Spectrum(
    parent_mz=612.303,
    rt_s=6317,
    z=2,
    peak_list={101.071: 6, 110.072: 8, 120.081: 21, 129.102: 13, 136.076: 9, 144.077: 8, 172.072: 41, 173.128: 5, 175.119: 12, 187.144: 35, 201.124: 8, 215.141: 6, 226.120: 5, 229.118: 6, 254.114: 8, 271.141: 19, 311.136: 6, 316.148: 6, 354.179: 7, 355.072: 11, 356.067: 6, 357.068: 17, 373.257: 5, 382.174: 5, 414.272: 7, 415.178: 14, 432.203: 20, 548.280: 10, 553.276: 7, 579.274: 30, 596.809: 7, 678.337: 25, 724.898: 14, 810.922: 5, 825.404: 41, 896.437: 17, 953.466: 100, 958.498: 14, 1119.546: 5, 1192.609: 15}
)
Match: NGVGAFVFPC(+57.02)R
Confidence: 99%
Modifications: carbamidomethylation on C10
Elemental formula: C55H82N16O14S
Calculated monoisotopic mass: 1222.5917 Da
Bond coverage: 8 of 10
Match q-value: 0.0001
Protein: Large ribosomal subunit protein mL43 (MRPL51, Q06090)
Residues: 14-24
Fragment ions: 120.08 immonium F, 144.08 a2, 172.07 b2, 175.12 y1, 254.11 b3-NH3, 271.14 b3, 311.14 b4-NH3, 382.17 b5-NH3, 415.18 y3-NH3, 432.20 y3, 579.27 y4, 678.34 y5, 825.40 y6, 896.44 y7, 953.47 y8

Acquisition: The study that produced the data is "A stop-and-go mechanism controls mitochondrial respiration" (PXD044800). Taxon: Saccharomyces cerevisiae. The sample: material: mitochondria. Proteins were proteolysed with trypsin. Spectra were acquired on Orbitrap Exploris 480.